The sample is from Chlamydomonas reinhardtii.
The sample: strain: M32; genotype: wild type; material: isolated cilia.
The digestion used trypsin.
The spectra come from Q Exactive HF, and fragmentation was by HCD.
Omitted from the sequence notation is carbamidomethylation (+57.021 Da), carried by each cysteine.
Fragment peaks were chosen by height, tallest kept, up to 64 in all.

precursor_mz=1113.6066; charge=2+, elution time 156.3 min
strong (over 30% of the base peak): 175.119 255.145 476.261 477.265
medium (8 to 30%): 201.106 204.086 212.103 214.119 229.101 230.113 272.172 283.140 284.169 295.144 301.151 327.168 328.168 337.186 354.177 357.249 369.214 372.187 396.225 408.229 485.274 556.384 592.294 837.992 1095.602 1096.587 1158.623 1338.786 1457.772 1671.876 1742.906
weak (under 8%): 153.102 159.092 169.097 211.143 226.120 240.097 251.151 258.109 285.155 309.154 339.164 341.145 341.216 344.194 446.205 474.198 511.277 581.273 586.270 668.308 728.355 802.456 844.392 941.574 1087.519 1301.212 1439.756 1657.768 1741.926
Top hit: ASAAALAGGVALDEAGVMDAKPLK, fairly confident, 90%
Molecular formula: C96H164N26O32S | Calculated monoisotopic mass: 2225.1726 Da | Intensity explained: 27% | Cleavages seen: 9 of 23 | Protein match: Flagellar associated protein (CHLRE_14g614850v5, A0A2K3CXH6) | Residues: 1900-1923 | Precursor neutral mass: 2225.199 Da | Termini: one end was not made by the enzyme | Order not shown by the fragments: A1-A3, A7-V10, A11-D13, E14-V17, M18-D19, A20-K21, P22-K24
Peak annotations: 212.103 [b(3)-H2O+] | 214.119 [internal-AAA] | 230.113 [b(3)+] | 240.097 [internal-EAG-H2O] | 258.109 [internal-EAG] | 283.140 [b(4)-H2O+] | 285.155 [internal-AGGV] | 301.151 [b(4)+] | 344.194 [a(5)+] | 354.177 [b(5)-H2O+] | 357.249 [y(3)+] | 372.187 [b(5)+] | 446.205 [internal-MDAK] | 485.274 [b(6)+] | 556.384 [y(5)+] | 802.456 [y(7)+] | 1158.623 [y(11)+] | 1439.756 [y(14)-H2O+] | 1457.772 [y(14)+] | 1741.926 [y(18)+]